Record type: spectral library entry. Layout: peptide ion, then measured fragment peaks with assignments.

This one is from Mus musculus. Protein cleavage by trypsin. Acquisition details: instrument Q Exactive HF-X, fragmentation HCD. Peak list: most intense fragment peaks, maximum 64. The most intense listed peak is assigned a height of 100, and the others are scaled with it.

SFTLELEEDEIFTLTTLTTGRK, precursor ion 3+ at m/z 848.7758
187.144	39	TL-CO internal
197.128	18	TL-H2O internal
200.140	16	?
204.134	11	?
207.113	100	a2+
212.103	12	?
215.139	43	TL internal
226.118	21	?
235.107	48	b2+
243.132	30	LE internal
249.122	16	FT internal
318.144	59	b3-H2O+
326.173	12	TLE-H2O internal
336.155	59	b3+
344.183	21	TLE internal
356.106	12	EED-H2O internal
374.118	12	EED internal
431.226	20	b4-H2O+
461.280	14	y4+
503.162	13	EEDE internal
560.270	16	b5-H2O+
562.335	30	y5+
616.245	22	?
675.412	15	y6+
708.372	14	?
745.287	12	?
757.907	33	?
776.464	34	y7+
804.430	12	?
807.433	18	?
854.450	13	y15-NH3++
862.951	21	y15++
877.509	63	y8+
894.512	22	?
903.520	17	?
918.464	16	y16-H2O++
921.500	30	?
927.478	41	y16++
939.062	12	?
941.459	23	?
953.056	25	?
959.427	11	?
984.014	56	y17++
990.598	33	y9+
991.589	14	?
999.520	12	?
1039.523	22	y18-H2O++
1040.511	14	?
1048.542	39	y18++
1049.518	19	?
1067.130	14	?
1091.637	59	y10+
1093.610	11	?
1105.065	21	y19++
1140.589	12	?
1152.642	11	?
1155.594	25	y20++
1238.707	97	y11+
1240.673	13	?
1351.778	27	y12+
1480.798	15	?
1596.882	12	?
1724.891	11	y15+
1725.884	13	y15+ isotope
Probability correct: 0.99

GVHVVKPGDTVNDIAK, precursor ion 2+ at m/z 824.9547
121.509	3	?
129.102	22	a2+
130.086	7	y1-NH3+
147.113	8	y1+
200.139	4	y2-H2O+
209.139	8	VH-CO internal
217.710	5	?
217.729	5	?
217.748	6	?
217.768	4	?
218.150	17	y2+
237.134	16	VH internal
248.920	3	?
257.195	3	?
270.110	3	PGD internal
276.143	17	b3-H2O+
294.156	100	b3+
294.578	3	?
318.191	4	?
331.234	7	y3+
336.201	6	VHV internal
365.229	16	a4+
393.169	5	?
393.224	88	b4+
408.226	5	?
409.061	4	?
446.261	4	y4+
457.248	4	?
464.297	13	a5+
492.293	49	b5+
560.303	5	y5+
581.797	7	?
620.387	8	b6+
659.842	21	b13++
699.298	8	?
716.882	4	?
746.905	17	y14++
751.897	4	b15++
752.314	5	?
760.417	11	y7+
761.312	13	?
761.427	18	?
761.830	10	?
807.434	5	?
808.345	4	?
812.388	4	?
816.368	8	?
816.867	15	?
818.971	4	?
932.466	5	y9+
940.473	4	?
1029.521	74	y10+
1140.577	4	?
1157.612	30	y11+
1208.680	4	?
1256.682	34	y12+
1318.689	7	?
1355.750	9	y13+
1356.732	8	?
Probability correct: 0.99